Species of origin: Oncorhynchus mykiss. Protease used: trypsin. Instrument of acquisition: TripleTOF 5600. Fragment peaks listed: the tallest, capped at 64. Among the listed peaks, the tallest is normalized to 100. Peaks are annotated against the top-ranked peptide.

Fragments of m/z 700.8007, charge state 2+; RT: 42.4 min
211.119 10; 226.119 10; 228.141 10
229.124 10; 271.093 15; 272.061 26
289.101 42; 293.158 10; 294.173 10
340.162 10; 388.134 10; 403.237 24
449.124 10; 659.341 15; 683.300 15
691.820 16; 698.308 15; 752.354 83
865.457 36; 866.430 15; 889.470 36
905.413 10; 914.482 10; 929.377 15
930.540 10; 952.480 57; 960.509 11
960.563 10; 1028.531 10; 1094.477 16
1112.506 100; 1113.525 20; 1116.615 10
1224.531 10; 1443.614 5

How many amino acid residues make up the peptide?
Peptide length = 11 residues.

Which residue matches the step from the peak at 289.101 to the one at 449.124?
With a residue mass of 160.031, cysteine (C) with carbamidomethylation matches the gap of 160.023.

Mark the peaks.
403.24 is y3, 752.35 is y6, 865.46 is y7, 952.48 is y8, 1112.51 is y9, 289.10 is b2, 449.12 is b3, 1094.48 is y9-H2O, 271.09 is b2-H2O

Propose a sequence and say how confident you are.
C(+57.02)QC(+57.02)SIGYELDR
Estimated confidence: secure
Alternative assignments: none

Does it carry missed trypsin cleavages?
None were missed.